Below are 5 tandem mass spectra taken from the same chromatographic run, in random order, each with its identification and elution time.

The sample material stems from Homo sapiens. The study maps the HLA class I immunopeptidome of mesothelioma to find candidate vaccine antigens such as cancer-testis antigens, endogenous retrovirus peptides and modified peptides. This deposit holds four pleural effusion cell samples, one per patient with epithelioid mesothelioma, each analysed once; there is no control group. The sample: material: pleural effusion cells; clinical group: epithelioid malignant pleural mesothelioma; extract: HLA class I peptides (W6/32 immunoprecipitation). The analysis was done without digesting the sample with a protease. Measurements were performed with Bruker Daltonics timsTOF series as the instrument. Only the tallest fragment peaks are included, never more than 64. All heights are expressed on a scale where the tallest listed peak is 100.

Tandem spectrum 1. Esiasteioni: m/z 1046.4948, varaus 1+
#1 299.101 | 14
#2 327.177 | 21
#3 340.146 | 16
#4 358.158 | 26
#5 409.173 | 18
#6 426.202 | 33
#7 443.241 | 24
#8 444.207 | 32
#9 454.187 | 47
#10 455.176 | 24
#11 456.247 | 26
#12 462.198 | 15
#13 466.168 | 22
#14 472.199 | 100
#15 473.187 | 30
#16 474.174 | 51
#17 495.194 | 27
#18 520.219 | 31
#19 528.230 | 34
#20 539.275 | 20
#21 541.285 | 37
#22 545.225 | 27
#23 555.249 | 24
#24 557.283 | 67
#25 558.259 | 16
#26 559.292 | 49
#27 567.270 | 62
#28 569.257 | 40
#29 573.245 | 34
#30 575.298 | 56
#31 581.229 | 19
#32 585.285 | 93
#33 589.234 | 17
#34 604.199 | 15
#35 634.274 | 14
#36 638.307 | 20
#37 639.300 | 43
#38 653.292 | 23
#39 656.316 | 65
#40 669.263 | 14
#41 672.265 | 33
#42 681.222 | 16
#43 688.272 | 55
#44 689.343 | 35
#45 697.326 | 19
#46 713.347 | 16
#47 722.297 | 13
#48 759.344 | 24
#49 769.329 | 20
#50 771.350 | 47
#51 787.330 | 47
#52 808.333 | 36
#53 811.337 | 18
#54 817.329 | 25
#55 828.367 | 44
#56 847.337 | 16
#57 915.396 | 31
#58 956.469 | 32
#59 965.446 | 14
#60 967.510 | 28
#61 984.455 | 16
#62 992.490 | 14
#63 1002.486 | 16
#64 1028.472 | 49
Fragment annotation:
358.158	b(3)
444.207	y(5)-H2O
456.247	int(EVNI)
472.199	b(4)
557.283	y(6)-H2O
567.270	b(5)-H2O
575.298	y(6)
585.285	b(5)
638.307	b(6)-H2O
639.300	b(6)-NH3
656.316	b(6)
689.343	y(7)
713.347	b(7)
811.337	b(8)-NH3
828.367	b(8)
915.396	b(9)
1028.472	parent-H2O
Peptide matches:
- EEVNIAGDSL 99%
Elution time: 28.8 minutes

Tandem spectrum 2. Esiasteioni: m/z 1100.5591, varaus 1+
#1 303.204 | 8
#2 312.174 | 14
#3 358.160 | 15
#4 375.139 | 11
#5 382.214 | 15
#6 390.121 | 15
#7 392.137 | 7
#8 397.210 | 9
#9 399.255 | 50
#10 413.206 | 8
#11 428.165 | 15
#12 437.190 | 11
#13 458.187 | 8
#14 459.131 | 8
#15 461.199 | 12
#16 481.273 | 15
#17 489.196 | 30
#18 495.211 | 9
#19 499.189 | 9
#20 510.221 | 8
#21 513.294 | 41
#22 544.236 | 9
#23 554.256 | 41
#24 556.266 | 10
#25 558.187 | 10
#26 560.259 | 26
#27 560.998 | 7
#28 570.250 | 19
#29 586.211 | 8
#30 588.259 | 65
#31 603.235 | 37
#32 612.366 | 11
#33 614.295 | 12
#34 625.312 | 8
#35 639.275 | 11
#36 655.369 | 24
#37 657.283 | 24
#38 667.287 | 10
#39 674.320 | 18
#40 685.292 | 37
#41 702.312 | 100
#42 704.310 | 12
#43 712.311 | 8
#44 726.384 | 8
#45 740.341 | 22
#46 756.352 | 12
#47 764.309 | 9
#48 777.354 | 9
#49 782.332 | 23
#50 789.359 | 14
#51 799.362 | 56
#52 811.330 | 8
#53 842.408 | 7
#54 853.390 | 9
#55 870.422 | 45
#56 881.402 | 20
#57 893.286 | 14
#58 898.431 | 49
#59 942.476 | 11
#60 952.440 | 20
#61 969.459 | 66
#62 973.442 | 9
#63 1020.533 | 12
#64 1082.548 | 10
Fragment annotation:
358.160	b(3)
399.255	y(4)
461.199	a(4)
489.196	b(4)
513.294	y(5)
570.250	b(5)-H2O
588.259	b(5)
612.366	y(6)
674.320	a(6)
685.292	b(6)-NH3
702.312	b(6)
726.384	y(7)-NH3
782.332	b(7)-NH3
799.362	b(7)
870.422	a(8)
881.402	b(8)-NH3
898.431	b(8)
952.440	b(9)-NH3
969.459	b(9)
1082.548	parent-H2O
Peptide matches:
- VEEMVNPVAL 99%
Elution time: 41.3 minutes

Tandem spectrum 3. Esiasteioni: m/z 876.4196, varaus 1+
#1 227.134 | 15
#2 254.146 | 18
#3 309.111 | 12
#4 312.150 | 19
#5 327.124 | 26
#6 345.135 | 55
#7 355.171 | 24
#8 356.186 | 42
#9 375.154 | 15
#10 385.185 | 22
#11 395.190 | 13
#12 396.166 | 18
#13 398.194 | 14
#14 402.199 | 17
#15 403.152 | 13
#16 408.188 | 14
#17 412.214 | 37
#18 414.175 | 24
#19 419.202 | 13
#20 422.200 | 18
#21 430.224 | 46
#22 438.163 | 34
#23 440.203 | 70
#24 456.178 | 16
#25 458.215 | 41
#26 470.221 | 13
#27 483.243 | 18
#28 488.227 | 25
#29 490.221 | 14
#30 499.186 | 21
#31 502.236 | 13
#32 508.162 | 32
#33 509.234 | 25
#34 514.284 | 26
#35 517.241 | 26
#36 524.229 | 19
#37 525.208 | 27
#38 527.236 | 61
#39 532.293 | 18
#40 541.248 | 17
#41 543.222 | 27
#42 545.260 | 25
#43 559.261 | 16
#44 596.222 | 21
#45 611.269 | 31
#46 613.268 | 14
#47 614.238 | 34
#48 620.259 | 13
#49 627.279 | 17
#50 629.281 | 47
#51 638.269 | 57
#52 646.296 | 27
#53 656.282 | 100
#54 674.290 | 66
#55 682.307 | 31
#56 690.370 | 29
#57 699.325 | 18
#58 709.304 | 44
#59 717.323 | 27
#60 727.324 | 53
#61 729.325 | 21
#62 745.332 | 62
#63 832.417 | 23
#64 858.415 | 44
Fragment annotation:
327.124	b(4)-H2O
345.135	b(4)
419.202	y(4)
430.224	a(5)
440.203	b(5)-H2O
458.215	b(5)
514.284	y(5)-H2O
527.236	b(6)-H2O
532.293	y(5)
545.260	b(6)
646.296	a(7)
656.282	b(7)-H2O
674.290	b(7)
690.370	y(7)
717.323	a(8)
727.324	b(8)-H2O
745.332	b(8)
858.415	parent-H2O
Peptide matches:
- GEGTLSEAL 99%
Elution time: 25.2 minutes

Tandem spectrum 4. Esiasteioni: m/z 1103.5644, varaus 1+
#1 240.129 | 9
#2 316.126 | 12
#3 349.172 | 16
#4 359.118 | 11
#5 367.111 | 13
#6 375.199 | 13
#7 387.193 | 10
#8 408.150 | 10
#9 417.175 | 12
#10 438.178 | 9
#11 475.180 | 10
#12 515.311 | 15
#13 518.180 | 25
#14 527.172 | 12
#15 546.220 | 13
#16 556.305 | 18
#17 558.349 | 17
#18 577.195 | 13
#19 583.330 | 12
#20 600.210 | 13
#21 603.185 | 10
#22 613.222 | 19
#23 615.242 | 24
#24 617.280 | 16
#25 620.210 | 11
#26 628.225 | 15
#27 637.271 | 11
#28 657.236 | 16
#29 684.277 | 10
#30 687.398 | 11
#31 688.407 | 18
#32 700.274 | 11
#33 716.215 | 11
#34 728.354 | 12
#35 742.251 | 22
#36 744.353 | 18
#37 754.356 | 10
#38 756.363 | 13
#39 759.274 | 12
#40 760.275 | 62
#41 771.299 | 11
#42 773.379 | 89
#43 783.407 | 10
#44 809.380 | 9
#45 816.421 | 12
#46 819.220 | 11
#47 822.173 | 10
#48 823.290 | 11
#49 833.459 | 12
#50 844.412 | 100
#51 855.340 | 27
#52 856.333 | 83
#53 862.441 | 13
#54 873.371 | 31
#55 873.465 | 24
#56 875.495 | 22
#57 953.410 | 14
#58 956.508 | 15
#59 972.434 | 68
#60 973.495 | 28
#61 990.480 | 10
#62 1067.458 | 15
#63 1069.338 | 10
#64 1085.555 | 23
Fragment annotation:
417.175	b(3)
546.220	b(4)
558.349	y(5)
687.398	y(6)
756.363	b(6)-NH3
773.379	b(6)
816.421	a(7)
844.412	b(7)
873.465	y(7)
1085.555	parent-H2O
Peptide matches:
- TEWEKVAQL 99%
Elution time: 29.8 minutes

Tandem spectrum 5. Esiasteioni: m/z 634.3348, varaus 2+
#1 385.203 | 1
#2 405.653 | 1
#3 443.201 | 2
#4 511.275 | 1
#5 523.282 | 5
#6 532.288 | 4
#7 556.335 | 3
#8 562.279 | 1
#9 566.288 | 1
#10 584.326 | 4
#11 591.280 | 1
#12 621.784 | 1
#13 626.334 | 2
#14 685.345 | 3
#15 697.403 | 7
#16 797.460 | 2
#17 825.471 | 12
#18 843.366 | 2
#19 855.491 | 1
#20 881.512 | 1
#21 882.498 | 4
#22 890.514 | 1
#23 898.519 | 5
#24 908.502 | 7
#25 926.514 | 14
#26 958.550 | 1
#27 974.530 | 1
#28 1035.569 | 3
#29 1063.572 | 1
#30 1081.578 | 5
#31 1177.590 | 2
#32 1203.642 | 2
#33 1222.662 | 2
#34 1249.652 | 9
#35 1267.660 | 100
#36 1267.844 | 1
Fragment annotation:
443.201	y(3)
523.282	b(8)-H2O++
532.288	b(8)++
556.335	a(4)
584.326	b(4)
697.403	b(5)
825.471	b(6)
898.519	a(7)
908.502	b(7)-H2O
926.514	b(7)
1035.569	a(8)
1063.572	b(8)
1267.660	parent
Peptide matches:
- RQWLLQTHW 99%
Elution time: 38.3 minutes